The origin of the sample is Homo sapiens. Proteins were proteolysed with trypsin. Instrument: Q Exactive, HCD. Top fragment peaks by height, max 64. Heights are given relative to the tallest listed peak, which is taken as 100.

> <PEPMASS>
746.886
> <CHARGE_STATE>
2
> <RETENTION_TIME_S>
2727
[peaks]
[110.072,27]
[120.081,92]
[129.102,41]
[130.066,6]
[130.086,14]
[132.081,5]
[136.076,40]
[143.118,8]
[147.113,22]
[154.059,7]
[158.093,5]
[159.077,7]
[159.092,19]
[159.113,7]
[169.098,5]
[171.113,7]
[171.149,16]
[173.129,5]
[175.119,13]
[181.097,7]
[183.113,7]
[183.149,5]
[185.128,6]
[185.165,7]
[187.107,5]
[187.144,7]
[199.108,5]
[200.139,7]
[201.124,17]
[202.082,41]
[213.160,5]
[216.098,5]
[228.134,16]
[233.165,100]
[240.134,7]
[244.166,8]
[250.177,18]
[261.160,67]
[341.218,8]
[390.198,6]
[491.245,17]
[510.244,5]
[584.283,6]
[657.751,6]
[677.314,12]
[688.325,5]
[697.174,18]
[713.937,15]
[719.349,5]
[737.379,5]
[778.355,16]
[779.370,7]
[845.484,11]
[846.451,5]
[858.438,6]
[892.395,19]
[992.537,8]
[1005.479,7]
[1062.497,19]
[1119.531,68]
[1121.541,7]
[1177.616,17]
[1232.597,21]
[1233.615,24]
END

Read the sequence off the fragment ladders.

The precursor, m/z 746.886 with charge state 2+, has neutral mass 1491.757 Da.

The y ladder begins at 19.018 (water plus a proton) and is read from the C-terminus:
y1 147.113: +128.095 = K
y3 390.198: +243.085 = a gap that may be D + Q, or E + N, or G + W (this step gives no order)
y4 491.245: +101.047 = T
y5 677.314: +186.069 = E(+57.02)
y6 778.355: +101.041 = T
y7 892.395: +114.040 = N
y8 1005.479: +113.084 = L/I
y9 1062.497: +57.018 = G
y10 1119.531: +57.034 = G
y11 1232.597: +113.066 = L/I
MH+ - last y ion: 260.17 = a gap that may be F + L/I (this step gives no order)

Result: {260.17}LGGLNTE(cam)T{243.085}K, incomplete where a mass is shown. L = Leu or Ile.

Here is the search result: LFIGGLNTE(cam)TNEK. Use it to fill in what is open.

260.17: LF, 260.152 by calculation
243.085: NE, 243.086 by calculation
Total: 1491.757 Da calculated, 1491.757 Da from the precursor.

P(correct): 90%
Peak annotations:
* 147.113 = y1
* 390.198 = y3
* 491.245 = y4
* 677.314 = y5
* 778.355 = y6
* 892.395 = y7
* 1005.479 = y8
* 1062.497 = y9
* 1119.531 = y10
* 1232.597 = y11
* 261.160 = b2
* 129.102 = y1-H2O
* 130.086 = y1-NH3
* 233.165 = a2
* 143.118 = int IG-CO
* 171.113 = int IG
* 200.139 = int LN-CO
* 216.098 = int NT
* 228.134 = int LN
* 341.218 = int IGGL
* 120.081 = immonium F